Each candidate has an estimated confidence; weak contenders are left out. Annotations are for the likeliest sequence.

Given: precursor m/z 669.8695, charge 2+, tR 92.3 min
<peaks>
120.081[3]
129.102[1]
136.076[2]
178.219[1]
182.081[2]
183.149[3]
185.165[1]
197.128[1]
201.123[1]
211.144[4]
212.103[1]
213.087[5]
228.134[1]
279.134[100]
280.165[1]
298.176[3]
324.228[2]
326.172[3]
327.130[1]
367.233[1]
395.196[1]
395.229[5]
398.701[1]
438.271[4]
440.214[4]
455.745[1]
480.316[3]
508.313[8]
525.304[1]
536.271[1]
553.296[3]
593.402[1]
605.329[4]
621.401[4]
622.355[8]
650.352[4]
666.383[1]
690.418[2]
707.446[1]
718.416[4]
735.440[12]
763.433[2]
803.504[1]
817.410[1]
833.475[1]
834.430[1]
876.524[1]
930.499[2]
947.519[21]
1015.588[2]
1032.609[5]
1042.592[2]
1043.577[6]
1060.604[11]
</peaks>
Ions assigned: immonium Y = 136.076, y1 = 182.081, a2 = 183.149, b2 = 211.144, internal NP = 212.103, internal PD = 213.087, internal LN = 228.134, y2 = 279.134, b3-H2O = 280.165, b3 = 298.176, internal PIL = 324.228, internal PDI = 326.172, internal NPD = 327.130, a4 = 367.233, b4 = 395.229, internal PILN = 438.271, internal LNPD = 440.214, a5 = 480.316, b5 = 508.313, a6 = 593.402, b6 = 621.401, internal PSPILN = 622.355, internal PILNPD = 650.352, a7 = 707.446, b7-NH3 = 718.416, b7 = 735.440, b9-NH3 = 930.499, b9 = 947.519, a10 = 1032.609, b10-H2O = 1042.592, b10-NH3 = 1043.577, b10 = 1060.604
Interpretation: LPSPILNPDIPY (0.99)
PTMs: none | Formula: C64H99N13O18 | Calculated mass: 1337.7231 Da | Explained intensity: 87% | Cleavages seen: 9 of 11 | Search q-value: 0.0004 | From protein: Aldehyde dehydrogenase X, mitochondrial (ALDH1B1, P30837) | Protein positions: 25-36 | Species: Homo sapiens | Observed mass: 1337.724 Da | Residues the ladder does not order: L1-P2, P8-D9

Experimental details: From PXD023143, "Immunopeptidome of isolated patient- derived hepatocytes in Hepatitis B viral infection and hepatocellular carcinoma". The sample is from Homo sapiens. Protease treatment was omitted before the peptides were measured. Acquisition details: instrument Orbitrap Fusion Lumos, fragmentation HCD.